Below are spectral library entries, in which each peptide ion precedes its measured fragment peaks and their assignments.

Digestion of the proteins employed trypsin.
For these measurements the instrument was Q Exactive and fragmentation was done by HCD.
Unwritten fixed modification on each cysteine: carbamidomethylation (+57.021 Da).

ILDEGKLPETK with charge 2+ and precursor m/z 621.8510
86.097|999 immonium L/I; 110.071|64;
129.102|229 y1-H2O; 130.086|75 y1-NH3;
136.075|26; 147.113|133 y1;
157.133|22; 186.123|75 GK internal;
199.180|566 a2; 201.123|24 LD-CO internal;
217.082|28 DE-CO internal; 227.102|30 PE internal;
227.175|159 b2; 229.118|46 LD internal;
230.150|52 y2-H2O; 245.076|51 DE internal;
248.160|301 y2; 275.125|26;
328.149|35 PET internal; 342.202|79 b3;
358.160|24 LDE internal; 430.193|35 DEGK internal;
442.247|36 y8-H2O++; 451.252|39 y8++;
456.244|38 y4-H2O; 474.255|422 y4;
508.766|97 y9++; 525.266|39;
543.277|81; 565.308|147 y10++;
569.329|24 y5-H2O; 587.339|110 y5;
656.360|59 b6; 769.443|55 b7;
772.455|111 y7; 901.497|71 y8;
969.571|39; 998.515|26 y9-H2O;
1016.524|261 y9; 1129.609|49 y10
Match confidence: almost certain, 99%

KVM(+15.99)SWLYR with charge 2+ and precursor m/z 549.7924
84.081|999 immonium K-NH3; 86.097|158 immonium L/I;
101.108|108 a1; 102.092|30;
110.072|51; 112.087|17 immonium R-NH3;
120.081|32; 129.102|932;
136.076|92 immonium Y; 147.113|20;
157.134|16; 158.092|28 y1-NH3;
166.086|22; 175.119|170 y1;
183.149|151; 200.176|51 a2;
210.160|48 b2-H2O; 211.144|36 b2-NH3;
228.170|61 b2; 231.116|17;
239.095|35; 311.207|32 b3-CH4SO;
321.155|37 y2-NH3; 338.182|41 y2;
434.241|19 y3-NH3; 451.266|47 y3;
453.746|18; 509.279|47;
517.793|167 p-CH4SO++; 532.272|19;
540.788|17 p-H2O++; 541.279|66 p-NH3++;
637.346|44 y4; 724.377|164 y5;
780.389|30; 807.414|315 y6-CH4SO;
871.413|170 y6; 906.483|207 y7-CH4SO;
916.462|22; 970.480|86 y7
Match confidence: almost certain, 99%

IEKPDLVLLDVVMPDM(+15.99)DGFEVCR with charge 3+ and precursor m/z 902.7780
213.087|366 PD internal; 215.139|218 a2;
229.118|167 DL internal; 243.134|218 b2;
274.103|233; 322.187|213;
326.171|217 PDL internal; 335.150|184 y2;
342.202|310 LLD internal; 345.140|269;
425.238|259 PDLV internal; 434.218|215 y3;
563.259|187 y4; 568.832|408 b10++;
621.250|602 y10++; 686.770|295 y11++;
698.436|199; 712.471|340;
766.433|230; 767.350|976 y6;
795.460|532 b7; 803.476|197;
805.421|208; 882.377|307 y7;
894.531|210; 908.545|330 b8;
965.416|185 y8-CH4SO; 1013.419|208;
1029.410|181 y8; 1136.657|712 b10;
1162.625|703; 1177.493|870 y10-CH4SO;
1187.667|238; 1225.498|833;
1235.724|325 b11; 1241.492|999 y10;
1249.656|642; 1308.535|386 y11-CH4SO;
1362.743|477; 1372.532|379 y11
Match confidence: highly likely, 95%

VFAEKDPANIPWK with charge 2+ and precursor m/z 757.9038
120.081|494 immonium F; 125.071|75;
129.102|490 y1-H2O; 130.086|101 y1-NH3;
147.113|144 y1; 201.087|82 AE internal;
219.113|81 FA internal; 219.149|602 a2;
240.134|174; 244.129|59 KD internal;
247.144|576 b2; 256.144|218 PW-CO internal;
283.140|133 PAN internal; 284.139|473 PW internal;
318.181|245 b3; 333.192|241 y2;
348.155|60 FAE internal; 368.229|78;
373.171|56 EKD internal; 396.224|113 PANI internal;
398.167|87 DPAN internal; 412.234|61 y3-H2O;
419.228|50 a4; 430.244|999 y3;
444.208|123 AEKD internal; 447.224|77 b4;
511.251|90; 543.329|67 y4;
634.835|95 y11++; 639.345|107;
690.345|214 b6; 708.369|112 y12++;
825.461|456 y7; 839.426|105;
940.488|195 y8; 972.478|91 b9;
1068.587|111 y9; 1085.563|145 b10;
1197.625|78 y10; 1268.662|120 y11
Match confidence: almost certain, 99%